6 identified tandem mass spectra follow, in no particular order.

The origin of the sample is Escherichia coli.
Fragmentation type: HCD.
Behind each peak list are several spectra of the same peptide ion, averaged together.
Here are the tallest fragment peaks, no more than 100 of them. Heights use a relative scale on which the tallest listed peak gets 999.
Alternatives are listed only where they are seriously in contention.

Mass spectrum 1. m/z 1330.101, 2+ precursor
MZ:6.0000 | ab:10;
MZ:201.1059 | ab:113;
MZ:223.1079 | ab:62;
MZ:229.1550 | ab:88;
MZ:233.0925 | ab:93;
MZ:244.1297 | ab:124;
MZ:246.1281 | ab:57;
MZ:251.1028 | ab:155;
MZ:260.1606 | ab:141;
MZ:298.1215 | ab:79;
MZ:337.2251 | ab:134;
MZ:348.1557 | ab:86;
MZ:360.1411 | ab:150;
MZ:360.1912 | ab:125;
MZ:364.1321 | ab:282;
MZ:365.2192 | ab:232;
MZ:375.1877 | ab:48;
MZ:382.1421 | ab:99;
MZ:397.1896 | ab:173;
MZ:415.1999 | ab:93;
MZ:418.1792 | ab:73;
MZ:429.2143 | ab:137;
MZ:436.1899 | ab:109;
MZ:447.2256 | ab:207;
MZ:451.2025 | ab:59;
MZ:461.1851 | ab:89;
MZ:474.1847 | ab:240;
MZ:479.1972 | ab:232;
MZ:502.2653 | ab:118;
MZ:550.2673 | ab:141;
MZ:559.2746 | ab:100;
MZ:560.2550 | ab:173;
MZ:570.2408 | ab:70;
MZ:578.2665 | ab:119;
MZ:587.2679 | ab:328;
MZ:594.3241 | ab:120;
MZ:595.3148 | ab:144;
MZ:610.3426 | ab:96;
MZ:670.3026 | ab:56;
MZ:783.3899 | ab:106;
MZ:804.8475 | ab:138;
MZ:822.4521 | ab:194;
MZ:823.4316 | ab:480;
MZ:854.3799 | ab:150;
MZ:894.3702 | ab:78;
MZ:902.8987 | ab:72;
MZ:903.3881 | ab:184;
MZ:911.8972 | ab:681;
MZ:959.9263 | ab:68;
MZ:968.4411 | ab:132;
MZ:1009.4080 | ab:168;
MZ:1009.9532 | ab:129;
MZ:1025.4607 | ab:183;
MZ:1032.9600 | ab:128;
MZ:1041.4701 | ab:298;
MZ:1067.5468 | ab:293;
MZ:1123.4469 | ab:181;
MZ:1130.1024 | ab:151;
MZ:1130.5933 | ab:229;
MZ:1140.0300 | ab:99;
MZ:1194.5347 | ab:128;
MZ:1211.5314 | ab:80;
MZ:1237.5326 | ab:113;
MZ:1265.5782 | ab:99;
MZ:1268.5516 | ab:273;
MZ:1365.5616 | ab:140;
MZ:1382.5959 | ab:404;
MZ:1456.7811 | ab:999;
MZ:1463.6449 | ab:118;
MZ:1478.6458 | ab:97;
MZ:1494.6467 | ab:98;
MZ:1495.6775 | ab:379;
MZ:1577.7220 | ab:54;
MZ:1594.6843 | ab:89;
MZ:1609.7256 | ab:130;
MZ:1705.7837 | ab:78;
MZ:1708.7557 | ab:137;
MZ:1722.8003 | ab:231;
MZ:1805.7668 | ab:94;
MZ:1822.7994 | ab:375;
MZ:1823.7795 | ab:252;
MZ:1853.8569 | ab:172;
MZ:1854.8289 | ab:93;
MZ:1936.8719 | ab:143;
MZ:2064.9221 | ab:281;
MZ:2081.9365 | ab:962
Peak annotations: y2+ +IQ 260.1606, y3+ +D 375.1877, y9+ 1025.4607, y11+ +GE 1211.5314, y12+ +G 1268.5516, y13+ +N 1382.5959, y14+ +I 1495.6775, y16+ +NI 1722.8003, y17+ +M 1853.8569, y19+ +PM 2081.9365, y19++ 1041.4701, b2+ +YS 251.1028, b3+ +M 382.1421, b4+ +P 479.1972, b5+ +V 578.2665, y13-NH3+ 1365.5616, y14-NH3+ 1478.6458, y16-NH3+ 1705.7837, y19-NH3+ 2064.9221, y19-NH3++ 1032.9600, b2-H2O+ 233.0925, b3-H2O+ 364.1321, b4-H2O+ 461.1851, b5-H2O+ 560.2550, a2+ 223.1079, a4+ 451.2025, a5+ 550.2673, internal-PMM 360.1411, internal-SMPV 415.1999, internal-PMMN 474.1847, internal-PMMNI 587.2679, internal-PVPMMN 670.3026
Candidates, best first:
* YSMPVPMMNIINGGEHADNNVDIQ (99%)
Molecular formula: C112H175N31O38S3
Cleavages seen: 13 of 23
Protein: Enolase (eno, P0A6P9)

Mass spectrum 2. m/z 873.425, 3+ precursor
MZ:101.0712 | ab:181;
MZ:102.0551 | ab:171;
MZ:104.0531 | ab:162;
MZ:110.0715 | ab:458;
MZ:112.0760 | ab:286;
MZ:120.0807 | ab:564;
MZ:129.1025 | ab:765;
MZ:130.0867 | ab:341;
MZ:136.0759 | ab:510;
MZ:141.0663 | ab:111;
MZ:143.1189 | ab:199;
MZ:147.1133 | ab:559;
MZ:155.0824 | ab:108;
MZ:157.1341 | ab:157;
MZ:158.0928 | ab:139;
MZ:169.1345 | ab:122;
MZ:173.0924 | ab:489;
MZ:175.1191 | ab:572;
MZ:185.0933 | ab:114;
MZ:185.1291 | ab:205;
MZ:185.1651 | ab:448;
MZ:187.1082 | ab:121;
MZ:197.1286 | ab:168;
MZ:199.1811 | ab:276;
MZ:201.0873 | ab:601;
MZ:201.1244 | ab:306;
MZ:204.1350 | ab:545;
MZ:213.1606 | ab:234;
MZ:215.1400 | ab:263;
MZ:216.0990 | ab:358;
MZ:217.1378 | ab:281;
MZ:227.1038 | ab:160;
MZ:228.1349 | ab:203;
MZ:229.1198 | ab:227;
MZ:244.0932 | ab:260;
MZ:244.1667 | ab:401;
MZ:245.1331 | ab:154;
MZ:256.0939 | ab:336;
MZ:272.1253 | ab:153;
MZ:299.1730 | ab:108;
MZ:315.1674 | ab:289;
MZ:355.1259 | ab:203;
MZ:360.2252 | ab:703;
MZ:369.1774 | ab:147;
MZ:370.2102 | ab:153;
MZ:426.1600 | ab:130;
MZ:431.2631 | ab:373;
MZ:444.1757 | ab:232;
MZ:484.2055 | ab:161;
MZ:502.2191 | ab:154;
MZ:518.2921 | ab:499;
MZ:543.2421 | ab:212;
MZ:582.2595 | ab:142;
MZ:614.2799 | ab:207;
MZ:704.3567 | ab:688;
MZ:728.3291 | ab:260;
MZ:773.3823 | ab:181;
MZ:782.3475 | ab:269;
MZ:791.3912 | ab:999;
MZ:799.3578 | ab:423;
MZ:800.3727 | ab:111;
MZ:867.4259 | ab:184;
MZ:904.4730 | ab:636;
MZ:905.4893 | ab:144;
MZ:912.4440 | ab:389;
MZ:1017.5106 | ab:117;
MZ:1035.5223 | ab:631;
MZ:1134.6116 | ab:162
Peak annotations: y1+ +K 147.1133, y2+ +G 204.1350, y3+ +K[Formyl] 360.2252, y4+ +A 431.2631, y5+ +S 518.2921, y7+ +GE 704.3567, y8+ +S 791.3912, y9+ +L 904.4730, y10+ +M 1035.5223, b2+ +AE 201.0873, b3+ +A 272.1253, b5+ +GD 444.1757, b6+ +V 543.2421, b7+ +A 614.2799, b8+ +N 728.3291, b9+ +A 799.3578, b10+ +I 912.4440, y1-H2O+ 129.1025, y1-NH3+ 130.0867, y2-NH3+ 187.1082, y6-H2O++ 315.1674, y8-H2O+ 773.3823, y10-H2O+ 1017.5106, b5-H2O+ 426.1600, a2+ 173.0924, precursor-H2O+++ 867.4259, internal-AI-CO 157.1341, internal-AI 185.1291, internal-LS 201.1244, internal-ML-CO 217.1378, internal-AK[Formyl] 228.1349, internal-LD 229.1198, internal-AGD 244.0932, internal-ML 245.1331, internal-NAI 299.1730, internal-ANAI 370.2102, Imm-E 102.0551, Imm-M 104.0531, b9+ isotope 800.3727, y9+ isotope 905.4893
Candidates, best first:
* AEAGDVANAILDGTDAVMLSGESAK[Formyl]GK (99%)
Molecular formula: C108H180N30O43S
Cleavages seen: 17 of 26
Protein: Pyruvate kinase I (pykF, P0AD61)

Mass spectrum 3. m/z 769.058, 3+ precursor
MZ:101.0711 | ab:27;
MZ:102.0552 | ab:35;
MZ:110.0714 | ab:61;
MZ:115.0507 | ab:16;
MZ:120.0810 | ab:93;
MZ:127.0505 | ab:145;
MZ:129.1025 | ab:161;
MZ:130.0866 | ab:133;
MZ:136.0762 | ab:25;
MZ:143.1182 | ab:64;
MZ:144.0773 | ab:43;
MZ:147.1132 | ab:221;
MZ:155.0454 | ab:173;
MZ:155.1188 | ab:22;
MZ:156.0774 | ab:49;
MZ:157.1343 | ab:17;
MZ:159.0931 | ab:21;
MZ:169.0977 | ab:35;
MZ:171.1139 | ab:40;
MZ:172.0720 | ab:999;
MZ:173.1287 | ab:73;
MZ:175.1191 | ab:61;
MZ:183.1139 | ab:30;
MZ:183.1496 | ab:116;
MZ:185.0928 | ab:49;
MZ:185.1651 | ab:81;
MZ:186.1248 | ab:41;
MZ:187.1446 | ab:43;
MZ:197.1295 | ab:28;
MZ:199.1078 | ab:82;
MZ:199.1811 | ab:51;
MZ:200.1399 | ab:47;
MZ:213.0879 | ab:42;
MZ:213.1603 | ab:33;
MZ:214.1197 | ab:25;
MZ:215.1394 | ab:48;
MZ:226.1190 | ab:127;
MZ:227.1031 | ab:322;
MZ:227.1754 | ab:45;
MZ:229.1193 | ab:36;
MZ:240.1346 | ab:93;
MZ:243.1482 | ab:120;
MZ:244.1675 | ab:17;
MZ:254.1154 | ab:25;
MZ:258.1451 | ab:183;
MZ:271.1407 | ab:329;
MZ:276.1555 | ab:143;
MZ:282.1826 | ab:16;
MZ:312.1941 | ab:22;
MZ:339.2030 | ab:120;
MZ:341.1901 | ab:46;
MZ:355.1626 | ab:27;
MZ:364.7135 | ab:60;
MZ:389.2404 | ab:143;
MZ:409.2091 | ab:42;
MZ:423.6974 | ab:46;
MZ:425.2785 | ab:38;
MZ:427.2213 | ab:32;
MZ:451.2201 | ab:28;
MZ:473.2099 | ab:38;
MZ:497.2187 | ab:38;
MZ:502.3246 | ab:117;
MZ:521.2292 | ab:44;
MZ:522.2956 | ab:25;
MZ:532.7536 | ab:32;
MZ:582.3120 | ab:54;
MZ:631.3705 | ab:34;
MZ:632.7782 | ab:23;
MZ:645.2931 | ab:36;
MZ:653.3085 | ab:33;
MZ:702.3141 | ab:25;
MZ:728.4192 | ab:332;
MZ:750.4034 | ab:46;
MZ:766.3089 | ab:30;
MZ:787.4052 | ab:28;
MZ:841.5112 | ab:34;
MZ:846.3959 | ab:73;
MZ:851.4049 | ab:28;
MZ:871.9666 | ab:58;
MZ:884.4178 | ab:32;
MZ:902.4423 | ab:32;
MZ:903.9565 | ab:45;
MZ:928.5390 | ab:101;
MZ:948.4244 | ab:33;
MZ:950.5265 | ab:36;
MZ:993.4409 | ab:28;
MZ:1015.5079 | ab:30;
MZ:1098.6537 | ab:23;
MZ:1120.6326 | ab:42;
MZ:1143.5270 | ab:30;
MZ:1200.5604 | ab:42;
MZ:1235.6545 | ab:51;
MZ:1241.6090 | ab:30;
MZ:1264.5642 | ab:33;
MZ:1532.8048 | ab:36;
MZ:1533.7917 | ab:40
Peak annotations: y1+ +K 147.1132, y2+ +E 276.1555, y3+ +L 389.2404, y4+ +L 502.3246, y5+ +E 631.3705, y6+ +P 728.4192, y6++ 364.7135, y7+ +L 841.5112, y8+ +S 928.5390, y10+ +GI 1098.6537, y16++ 903.9565, b2+ +GN 172.0720, b3+ +V 271.1407, b8+ 846.3959, b9+ +M[Oxidation] 993.4409, b12+ +VDG 1264.5642, y1-H2O+ 129.1025, y1-NH3+ 130.0866, y2-H2O+ 258.1451, y14-CH4SO+ 1532.8048, y16-CH4SO++ 871.9666, b2-NH3+ 155.0454, b3-NH3+ 254.1154, b11-CH4SO+ 1143.5270, b12-CH4SO+ 1200.5604, a2+ 144.0773, a3+ 243.1482, internal-GI-CO 143.1182, internal-GI 171.1139, internal-DP-CO 185.0928, internal-VI-CO 185.1651, internal-NV-CO 186.1248, internal-PE-CO 199.1078, internal-LL-CO 199.1811, internal-DP 213.0879, internal-VI 213.1603, internal-NV 214.1197, internal-PE 227.1031, internal-LL 227.1754, internal-ID 229.1193, internal-SLPE 427.2213, internal-PELLE 582.3120, Imm-E 102.0552, y14-CH4SO+ isotope 1533.7917
Candidates, best first:
* GNVIDPLDM[Oxidation]VDGISLPELLEK and a sodium ion in place of a proton (+21.982 Da), position not fixed by the fragments (99%)
Protein: Valine--tRNA ligase (valS, P07118)

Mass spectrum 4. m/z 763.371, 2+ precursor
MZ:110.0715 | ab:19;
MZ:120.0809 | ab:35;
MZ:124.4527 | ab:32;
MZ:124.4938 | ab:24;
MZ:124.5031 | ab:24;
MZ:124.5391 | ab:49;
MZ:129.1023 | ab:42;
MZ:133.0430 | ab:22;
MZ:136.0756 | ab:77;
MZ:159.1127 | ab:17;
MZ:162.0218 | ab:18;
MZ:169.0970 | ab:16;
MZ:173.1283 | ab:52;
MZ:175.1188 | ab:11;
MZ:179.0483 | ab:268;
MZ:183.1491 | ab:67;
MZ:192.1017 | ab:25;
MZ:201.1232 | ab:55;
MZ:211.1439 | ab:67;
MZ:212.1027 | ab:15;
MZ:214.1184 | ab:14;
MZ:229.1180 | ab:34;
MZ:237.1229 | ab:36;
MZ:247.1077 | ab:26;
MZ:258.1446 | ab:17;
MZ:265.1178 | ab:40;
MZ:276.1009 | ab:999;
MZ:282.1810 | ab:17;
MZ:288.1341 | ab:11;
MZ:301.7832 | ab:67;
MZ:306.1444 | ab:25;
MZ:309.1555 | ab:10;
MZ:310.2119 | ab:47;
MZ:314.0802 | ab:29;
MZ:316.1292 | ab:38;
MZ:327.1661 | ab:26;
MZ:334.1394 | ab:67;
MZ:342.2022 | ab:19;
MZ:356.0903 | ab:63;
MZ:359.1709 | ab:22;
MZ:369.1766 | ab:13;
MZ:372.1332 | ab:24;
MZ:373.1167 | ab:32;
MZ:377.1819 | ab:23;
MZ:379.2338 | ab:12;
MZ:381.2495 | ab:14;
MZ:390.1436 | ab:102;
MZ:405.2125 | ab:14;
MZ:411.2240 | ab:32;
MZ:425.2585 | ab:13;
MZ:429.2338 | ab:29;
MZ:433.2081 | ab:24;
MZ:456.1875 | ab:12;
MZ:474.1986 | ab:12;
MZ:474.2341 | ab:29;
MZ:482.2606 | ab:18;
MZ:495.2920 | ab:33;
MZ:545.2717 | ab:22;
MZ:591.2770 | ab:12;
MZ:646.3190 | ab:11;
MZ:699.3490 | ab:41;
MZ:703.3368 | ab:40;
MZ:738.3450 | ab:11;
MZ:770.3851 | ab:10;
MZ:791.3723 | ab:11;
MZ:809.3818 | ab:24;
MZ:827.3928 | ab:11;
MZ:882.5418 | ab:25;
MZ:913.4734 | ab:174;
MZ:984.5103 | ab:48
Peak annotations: y1+ +C[Carbamidomethyl] 179.0483, y2+ +P 276.1009, y3+ +N 390.1436, y6+ +PIV 699.3490, y7+ +A 770.3851, b2+ +YT 265.1178, b8+ 827.3928, y3-H2O+ 372.1332, y3-NH3+ 373.1167, b2-H2O+ 247.1077, b3-H2O+ 334.1394, b4-H2O+ 433.2081, b6-H2O+ 591.2770, b7-H2O+ 738.3450, b8-H2O+ 809.3818, a2+ 237.1229, internal-AP 169.0970, internal-PI-CO 183.1491, internal-PI 211.1439, internal-NP 212.1027, internal-VN 214.1184, internal-VSA 258.1446, internal-API 282.1810, internal-SAF-H2O 288.1341, internal-SAF 306.1444, internal-PIV 310.2119, internal-SAFA 377.1819, internal-APIV 381.2495, internal-VSAF 405.2125, Imm-F 120.0809, Imm-C(cam) 133.0430, Imm-Y 136.0756
Candidates, best first:
* YTSVSAFAPIVNPC[Carbamidomethyl] (90%)
Molecular formula: C69H104N16O21S
Cleavages seen: 6 of 13
Protein: S-formylglutathione hydrolase YeiG (yeiG, P33018)

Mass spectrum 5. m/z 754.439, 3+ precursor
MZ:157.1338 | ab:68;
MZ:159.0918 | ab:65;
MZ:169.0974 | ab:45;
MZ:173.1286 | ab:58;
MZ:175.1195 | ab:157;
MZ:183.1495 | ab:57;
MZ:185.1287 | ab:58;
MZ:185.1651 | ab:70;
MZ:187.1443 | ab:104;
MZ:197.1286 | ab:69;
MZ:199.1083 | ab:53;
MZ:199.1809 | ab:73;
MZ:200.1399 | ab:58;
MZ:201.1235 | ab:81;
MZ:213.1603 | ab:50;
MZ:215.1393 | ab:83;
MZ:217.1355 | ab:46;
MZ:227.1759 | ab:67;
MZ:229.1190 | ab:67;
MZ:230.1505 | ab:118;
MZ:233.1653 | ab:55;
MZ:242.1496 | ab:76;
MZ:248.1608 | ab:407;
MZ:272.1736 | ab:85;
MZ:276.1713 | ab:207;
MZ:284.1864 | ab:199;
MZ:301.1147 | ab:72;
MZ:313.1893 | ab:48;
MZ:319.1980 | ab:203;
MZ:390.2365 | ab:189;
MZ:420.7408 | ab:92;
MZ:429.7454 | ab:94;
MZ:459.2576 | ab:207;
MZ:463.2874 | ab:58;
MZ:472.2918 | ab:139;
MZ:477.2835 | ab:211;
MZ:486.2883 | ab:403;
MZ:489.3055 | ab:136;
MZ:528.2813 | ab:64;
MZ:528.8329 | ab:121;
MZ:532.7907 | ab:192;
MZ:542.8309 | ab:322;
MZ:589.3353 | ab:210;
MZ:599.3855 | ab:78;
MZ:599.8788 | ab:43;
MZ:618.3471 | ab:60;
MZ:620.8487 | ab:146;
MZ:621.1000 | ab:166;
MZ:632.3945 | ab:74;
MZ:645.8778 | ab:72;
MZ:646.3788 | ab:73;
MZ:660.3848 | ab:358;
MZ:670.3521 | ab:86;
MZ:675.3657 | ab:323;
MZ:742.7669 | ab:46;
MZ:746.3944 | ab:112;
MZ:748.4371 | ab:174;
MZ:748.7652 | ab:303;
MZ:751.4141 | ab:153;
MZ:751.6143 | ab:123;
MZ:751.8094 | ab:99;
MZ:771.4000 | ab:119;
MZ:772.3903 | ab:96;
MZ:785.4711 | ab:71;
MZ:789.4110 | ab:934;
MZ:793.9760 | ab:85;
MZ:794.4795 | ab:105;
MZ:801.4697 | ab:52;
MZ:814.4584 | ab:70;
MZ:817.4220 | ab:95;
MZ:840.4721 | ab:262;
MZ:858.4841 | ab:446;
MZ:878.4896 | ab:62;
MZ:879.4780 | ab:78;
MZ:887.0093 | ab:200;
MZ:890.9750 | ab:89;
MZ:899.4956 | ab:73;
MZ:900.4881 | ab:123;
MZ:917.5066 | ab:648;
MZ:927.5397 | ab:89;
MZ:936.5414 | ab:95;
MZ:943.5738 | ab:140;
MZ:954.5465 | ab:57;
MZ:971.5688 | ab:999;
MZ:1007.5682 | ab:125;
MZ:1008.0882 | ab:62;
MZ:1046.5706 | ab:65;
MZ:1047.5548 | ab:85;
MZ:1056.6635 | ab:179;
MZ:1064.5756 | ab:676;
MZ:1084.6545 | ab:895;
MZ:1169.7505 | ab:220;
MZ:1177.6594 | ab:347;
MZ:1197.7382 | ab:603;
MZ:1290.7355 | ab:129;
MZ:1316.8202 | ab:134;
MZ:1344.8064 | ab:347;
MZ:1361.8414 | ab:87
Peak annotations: y2+ +TK 248.1608, y3+ +A 319.1980, y4+ +A 390.2365, y5+ +V 489.3055, y6+ +E 618.3471, y7+ +G 675.3657, y8+ +N 789.4110, y9+ +K 917.5066, y9++ 459.2576, y10+ +F 1064.5756, y10++ 532.7907, y11+ +L 1177.6594, y11++ 589.3353, y12+ +L 1290.7355, y12++ 645.8778, y15++ +PTL 801.4697, b6+ 660.3848, b8+ +PT 858.4841, b8++ 429.7454, b9+ +L 971.5688, b9++ 486.2883, b10+ +L 1084.6545, b10++ 542.8309, b11+ +L 1197.7382, b12+ +F 1344.8064, b14++ +KN 793.9760, b16++ +GE 887.0093, b17++ +V 936.5414, y2-H2O+ 230.1505, y8-H2O+ 771.4000, y8-NH3+ 772.3903, y9-H2O+ 899.4956, y9-NH3+ 900.4881, y10-H2O+ 1046.5706, y10-NH3+ 1047.5548, b8-H2O+ 840.4721, b8-H2O++ 420.7408, b9-NH3+ 954.5465, b9-H2O++ 477.2835, b16-NH3++ 878.4896, b17-H2O++ 927.5397, a6+ 632.3945, a9+ 943.5738, a10+ 1056.6635, a11+ 1169.7505, a12+ 1316.8202, precursor-H2O+++ 748.4371, precursor-NH3+++ 748.7652, internal-TL-CO 187.1443, internal-TL-H2O 197.1286, internal-PT 199.1083, internal-LL-CO 199.1809, internal-EV-CO 201.1235, internal-TL 215.1393, internal-LL 227.1759, internal-EV 229.1190, internal-VAA 242.1496, internal-FK 276.1713, internal-NGE 301.1147, y12++ isotope 646.3788, b14++ isotope 794.4795
Candidates, best first:
* YGIRGIPTLLLFKNGEVAATK (99%)
Molecular formula: C105H173N27O28
Cleavages seen: 13 of 20
Protein: Thioredoxin 1 (trxA, P0AA25)

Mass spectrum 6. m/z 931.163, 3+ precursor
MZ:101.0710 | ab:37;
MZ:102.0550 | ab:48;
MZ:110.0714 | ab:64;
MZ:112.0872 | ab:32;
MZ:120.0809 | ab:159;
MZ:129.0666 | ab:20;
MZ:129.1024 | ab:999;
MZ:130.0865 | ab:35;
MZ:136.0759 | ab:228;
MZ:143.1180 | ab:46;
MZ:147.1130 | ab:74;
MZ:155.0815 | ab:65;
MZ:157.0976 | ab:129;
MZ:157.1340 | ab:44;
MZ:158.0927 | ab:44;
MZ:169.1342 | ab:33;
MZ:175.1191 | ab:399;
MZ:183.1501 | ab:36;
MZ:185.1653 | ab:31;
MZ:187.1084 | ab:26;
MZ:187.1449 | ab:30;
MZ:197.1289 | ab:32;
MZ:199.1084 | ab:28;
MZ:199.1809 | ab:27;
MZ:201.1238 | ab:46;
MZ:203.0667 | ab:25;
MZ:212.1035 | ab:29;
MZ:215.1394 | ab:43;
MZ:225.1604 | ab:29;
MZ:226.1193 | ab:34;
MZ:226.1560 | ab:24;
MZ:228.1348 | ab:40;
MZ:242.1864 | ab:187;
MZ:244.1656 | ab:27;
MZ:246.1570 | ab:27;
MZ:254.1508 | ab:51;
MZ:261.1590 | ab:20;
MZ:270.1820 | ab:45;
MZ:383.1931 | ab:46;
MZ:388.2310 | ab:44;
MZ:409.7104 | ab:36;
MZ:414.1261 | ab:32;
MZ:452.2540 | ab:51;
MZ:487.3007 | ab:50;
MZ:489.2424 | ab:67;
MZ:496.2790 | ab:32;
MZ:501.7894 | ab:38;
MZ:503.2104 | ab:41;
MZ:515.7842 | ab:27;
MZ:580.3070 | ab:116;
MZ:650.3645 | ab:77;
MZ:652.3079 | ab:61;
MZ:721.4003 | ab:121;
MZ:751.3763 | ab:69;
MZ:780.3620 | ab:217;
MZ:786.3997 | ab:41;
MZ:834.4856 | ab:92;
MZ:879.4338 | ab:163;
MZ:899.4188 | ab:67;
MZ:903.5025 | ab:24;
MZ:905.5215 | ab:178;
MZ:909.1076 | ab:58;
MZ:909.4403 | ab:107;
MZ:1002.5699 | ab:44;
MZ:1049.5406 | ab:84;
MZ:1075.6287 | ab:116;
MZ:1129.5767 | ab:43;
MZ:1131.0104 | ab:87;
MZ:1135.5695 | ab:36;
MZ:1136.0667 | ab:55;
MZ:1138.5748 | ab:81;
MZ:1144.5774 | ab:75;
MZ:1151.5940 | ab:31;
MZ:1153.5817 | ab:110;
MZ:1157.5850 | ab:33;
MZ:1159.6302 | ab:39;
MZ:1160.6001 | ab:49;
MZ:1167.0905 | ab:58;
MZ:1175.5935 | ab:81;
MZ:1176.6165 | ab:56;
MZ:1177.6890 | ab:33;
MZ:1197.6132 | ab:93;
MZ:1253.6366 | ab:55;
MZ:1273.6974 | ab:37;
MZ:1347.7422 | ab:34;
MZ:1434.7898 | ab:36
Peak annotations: y1+ +R 175.1191, y2+ +A 246.1570, y4+ +AA 388.2310, y5+ +V 487.3007, y6+ +Y 650.3645, y7+ +A 721.4003, y8+ +L 834.4856, y9+ +A 905.5215, y11+ +GI 1075.6287, y14+ +GNT 1347.7422, y24++ 1197.6132, b2+ +GV 157.0976, b3+ +L 270.1820, b8++ 409.7104, b10++ +LV 515.7842, b11++ +E 580.3070, y1-NH3+ 158.0927, b23-NH3++ 1144.5774, a2+ 129.1024, a3+ 242.1864, internal-PG 155.0815, internal-PT 199.1084, internal-KP 226.1560, internal-PGV 254.1508, Imm-E 102.0550, Imm-R-NH3 112.0872, Imm-Y 136.0759
Candidates, best first:
* GVLKPGVELVEPTSGNTGIALAYVAAAR with a potassium ion in place of a proton (+37.956 Da) (unlocalised) (99%)
Protein: Cysteine synthase A (cysK, P0ABK5)